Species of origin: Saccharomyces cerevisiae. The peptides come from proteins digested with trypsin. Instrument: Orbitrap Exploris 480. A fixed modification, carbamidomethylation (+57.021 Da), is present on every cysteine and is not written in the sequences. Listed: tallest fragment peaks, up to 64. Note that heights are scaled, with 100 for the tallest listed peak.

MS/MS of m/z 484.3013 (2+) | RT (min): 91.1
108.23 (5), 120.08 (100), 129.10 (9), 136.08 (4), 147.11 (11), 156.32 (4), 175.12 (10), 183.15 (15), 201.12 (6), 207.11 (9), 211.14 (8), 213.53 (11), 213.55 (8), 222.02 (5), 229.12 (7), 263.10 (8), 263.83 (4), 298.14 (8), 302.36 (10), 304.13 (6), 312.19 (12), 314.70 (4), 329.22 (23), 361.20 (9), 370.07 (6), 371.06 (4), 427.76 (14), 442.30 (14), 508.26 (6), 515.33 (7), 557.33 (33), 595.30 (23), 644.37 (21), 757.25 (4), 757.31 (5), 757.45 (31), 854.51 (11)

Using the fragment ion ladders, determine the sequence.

The precursor sits at m/z 484.3013 with charge 2+, so the neutral mass is 966.588 Da.

y-ion ladder, read starting at the C-terminus, from H2O plus a proton (19.018):
y1 175.12: +156.10 = R
y? 515.33: +340.21 = an open gap
y? 644.37: +129.04 = E
y? 757.45: +113.08 = L/I
y? 854.51: +97.06 = P
Mass difference, last y ion to MH+: 113.09 = L/I

So far the sequence reads LPLE[gap 340.21]R, with masses in place of the unread parts. Any L could be I.

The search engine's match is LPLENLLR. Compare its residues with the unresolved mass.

340.21 = NLL (calculated 340.211)
The whole peptide comes to 966.586 Da, against 966.588 measured.

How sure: near certain
Explained peaks: 175.12 y1 | 183.15 a2 | 211.14 b2 | 427.76 y7++ | 515.33 y4 | 644.37 y5 | 757.45 y6 | 854.51 y7